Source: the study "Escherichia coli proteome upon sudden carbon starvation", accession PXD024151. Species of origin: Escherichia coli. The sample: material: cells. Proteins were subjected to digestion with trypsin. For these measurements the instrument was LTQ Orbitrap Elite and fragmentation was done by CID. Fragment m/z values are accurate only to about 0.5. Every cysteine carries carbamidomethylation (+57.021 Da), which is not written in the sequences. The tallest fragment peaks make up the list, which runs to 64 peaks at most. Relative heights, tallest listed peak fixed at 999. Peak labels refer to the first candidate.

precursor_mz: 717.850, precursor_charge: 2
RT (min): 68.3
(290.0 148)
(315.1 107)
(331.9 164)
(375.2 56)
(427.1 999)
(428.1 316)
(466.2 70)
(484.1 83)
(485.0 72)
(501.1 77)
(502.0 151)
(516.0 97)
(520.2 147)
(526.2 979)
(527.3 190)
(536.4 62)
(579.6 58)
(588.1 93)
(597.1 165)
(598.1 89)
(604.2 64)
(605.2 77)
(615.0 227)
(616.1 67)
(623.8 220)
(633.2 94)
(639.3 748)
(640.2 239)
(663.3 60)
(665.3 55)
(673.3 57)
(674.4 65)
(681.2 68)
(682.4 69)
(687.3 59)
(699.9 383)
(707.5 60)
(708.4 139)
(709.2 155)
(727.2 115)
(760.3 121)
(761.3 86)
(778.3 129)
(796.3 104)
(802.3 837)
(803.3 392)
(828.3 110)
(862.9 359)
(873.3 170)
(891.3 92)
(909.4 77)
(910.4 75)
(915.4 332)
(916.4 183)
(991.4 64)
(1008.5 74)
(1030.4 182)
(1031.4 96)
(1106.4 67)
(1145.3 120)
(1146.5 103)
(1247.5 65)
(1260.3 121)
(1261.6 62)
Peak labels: 290.0 = y2 or b3, 427.1 = y3, 428.1 = y3 M+1, 502.0 = b5-H2O, 520.2 = b5, 526.2 = y4, 527.3 = y4 M+1, 605.2 = a6, 623.8 = y10++, 633.2 = b6, 639.3 = y5, 640.2 = y5 M+1, 665.3 = y11-H2O++, 674.4 = y11++, 796.3 = b7, 802.3 = y6, 803.3 = y6 M+1, 891.3 = b8-H2O, 909.4 = b8, 915.4 = y7, 916.4 = y7 M+1, 1008.5 = b9, 1030.4 = y8, 1031.4 = y8 M+1, 1145.3 = b10 or y9, 1260.3 = b11
Peptide candidates: {"STTDDLYLVHDR": "very strong, 99%"}
Modifications: none; Intensity explained: 63%; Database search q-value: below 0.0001; Protein: Probable ATP-binding protein YheS (yheS, P63390); Protein positions: 492-503; Species: Escherichia coli; Stretches of unproven order: T3-D4, H10-D11